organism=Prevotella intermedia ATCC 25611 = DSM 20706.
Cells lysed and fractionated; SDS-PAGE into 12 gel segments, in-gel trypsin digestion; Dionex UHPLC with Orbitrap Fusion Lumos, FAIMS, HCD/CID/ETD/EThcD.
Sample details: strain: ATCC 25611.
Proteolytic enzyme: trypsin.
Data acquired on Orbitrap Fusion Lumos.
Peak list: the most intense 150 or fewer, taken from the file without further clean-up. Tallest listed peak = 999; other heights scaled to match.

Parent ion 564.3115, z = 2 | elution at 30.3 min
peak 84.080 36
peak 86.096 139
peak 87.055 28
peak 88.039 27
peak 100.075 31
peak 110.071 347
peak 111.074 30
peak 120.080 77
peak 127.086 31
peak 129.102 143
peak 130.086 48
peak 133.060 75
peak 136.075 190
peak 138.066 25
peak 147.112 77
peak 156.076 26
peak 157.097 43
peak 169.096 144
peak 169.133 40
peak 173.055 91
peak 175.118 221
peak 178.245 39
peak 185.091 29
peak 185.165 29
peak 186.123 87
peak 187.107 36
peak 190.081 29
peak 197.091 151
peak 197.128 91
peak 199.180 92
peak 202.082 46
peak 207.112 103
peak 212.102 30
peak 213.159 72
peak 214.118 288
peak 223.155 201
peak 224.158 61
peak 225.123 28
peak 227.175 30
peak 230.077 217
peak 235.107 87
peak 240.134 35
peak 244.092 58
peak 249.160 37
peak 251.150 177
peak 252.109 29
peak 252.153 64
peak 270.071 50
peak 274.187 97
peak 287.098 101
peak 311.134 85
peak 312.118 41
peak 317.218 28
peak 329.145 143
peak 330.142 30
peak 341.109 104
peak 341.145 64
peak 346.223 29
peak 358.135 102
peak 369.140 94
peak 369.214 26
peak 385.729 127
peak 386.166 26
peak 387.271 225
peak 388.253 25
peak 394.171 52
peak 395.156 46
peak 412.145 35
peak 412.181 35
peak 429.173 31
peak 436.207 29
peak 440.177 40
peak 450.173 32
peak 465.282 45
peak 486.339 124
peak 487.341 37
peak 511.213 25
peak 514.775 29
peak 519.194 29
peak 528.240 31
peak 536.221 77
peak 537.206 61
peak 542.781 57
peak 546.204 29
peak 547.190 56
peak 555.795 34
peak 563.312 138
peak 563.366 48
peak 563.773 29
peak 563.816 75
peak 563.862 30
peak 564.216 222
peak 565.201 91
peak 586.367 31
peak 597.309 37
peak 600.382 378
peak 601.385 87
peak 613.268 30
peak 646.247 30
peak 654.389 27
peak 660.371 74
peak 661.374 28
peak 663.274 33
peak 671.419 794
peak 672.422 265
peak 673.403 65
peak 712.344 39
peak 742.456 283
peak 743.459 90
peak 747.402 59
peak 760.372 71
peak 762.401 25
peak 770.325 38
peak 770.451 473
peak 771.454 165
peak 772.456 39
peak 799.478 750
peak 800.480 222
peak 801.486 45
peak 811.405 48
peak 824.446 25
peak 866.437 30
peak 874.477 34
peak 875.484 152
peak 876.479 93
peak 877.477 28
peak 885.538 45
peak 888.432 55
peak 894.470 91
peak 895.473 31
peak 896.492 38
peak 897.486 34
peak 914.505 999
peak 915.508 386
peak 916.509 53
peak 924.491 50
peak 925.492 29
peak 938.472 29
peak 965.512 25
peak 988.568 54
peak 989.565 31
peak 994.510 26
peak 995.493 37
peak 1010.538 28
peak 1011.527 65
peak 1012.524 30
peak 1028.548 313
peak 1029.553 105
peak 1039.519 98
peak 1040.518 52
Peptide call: VNDGAANVLVR
Probability correct: 0.99
PTMs: none; Calculated monoisotopic mass: 1126.6095 Da; Cleavages seen: 10 of 10; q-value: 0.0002; Protein: Lipoprotein (D2S45_12470, A0A3R8G458); Protein's organism: Prevotella intermedia; Termini: one end was not made by the enzyme; Residues whose order the peaks leave open: none
Peaks accounted for:
  175.118 y1 +R
  274.187 y2 +V
  387.271 y3 +L
  486.339 y4 +V
  600.382 y5 +N
  671.419 y6 +A
  742.456 y7 +A
  799.478 y8 +G
  914.505 y9 +D
  1028.548 y10 +N
  514.775 y10++
  214.118 b2 +VN
  329.145 b3 +D
  386.166 b4 +G
  528.240 b6 +AA
  654.389 y6-NH3
  896.492 y9-H2O
  1010.538 y10-H2O
  1011.527 y10-NH3
  197.091 b2-NH3
  311.134 b3-H2O
  312.118 b3-NH3
  369.140 b4-NH3
  440.177 b5-NH3
  511.213 b6-NH3
  186.123 a2
  555.795 precursor-NH3++
  173.055 internal DG
  185.165 internal VL-CO
  202.082 internal ND-CO
  213.159 internal VL
  230.077 internal ND
  244.092 internal DGA
  287.098 internal NDG
  358.135 internal NDGA
  86.096 Imm-L/I
  87.055 Imm-N
  88.039 Imm-D
  487.341 y4 13C
  601.385 y5 13C
  672.422 y6 13C
  743.459 y7 13C
  800.480 y8 13C
  801.486 y8 13C2
  915.508 y9 13C
  916.509 y9 13C2
  1012.524 y10-NH3 13C
  1029.553 y10 13C